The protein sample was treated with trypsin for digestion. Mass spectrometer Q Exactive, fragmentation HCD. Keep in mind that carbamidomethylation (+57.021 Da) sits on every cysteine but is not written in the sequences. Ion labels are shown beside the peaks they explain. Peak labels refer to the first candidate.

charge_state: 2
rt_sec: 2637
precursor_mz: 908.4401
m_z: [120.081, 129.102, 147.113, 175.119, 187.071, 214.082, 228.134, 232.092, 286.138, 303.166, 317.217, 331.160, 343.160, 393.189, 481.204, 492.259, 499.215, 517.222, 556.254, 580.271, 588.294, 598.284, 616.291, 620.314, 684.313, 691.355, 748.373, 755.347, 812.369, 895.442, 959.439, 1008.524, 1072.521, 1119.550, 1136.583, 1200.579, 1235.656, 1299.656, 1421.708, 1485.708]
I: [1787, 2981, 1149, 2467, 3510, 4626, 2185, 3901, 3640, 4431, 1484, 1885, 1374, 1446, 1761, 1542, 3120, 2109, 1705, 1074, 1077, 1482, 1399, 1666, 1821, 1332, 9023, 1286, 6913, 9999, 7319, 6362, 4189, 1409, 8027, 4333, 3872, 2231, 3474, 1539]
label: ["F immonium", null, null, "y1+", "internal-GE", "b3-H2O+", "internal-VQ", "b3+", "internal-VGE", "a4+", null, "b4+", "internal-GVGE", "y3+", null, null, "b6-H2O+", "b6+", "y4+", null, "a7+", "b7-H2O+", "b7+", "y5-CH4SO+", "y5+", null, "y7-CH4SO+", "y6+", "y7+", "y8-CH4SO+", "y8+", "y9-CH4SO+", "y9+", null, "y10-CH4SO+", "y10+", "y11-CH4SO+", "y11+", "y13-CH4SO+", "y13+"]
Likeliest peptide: SSGVGEVQLFGAQYAM[Oxidation]R (0.99)
Modifications: oxidation on M16
Elemental formula: C78H122N22O26S
Error: +1.9 ppm
Backbone bonds with an ion: 12 of 16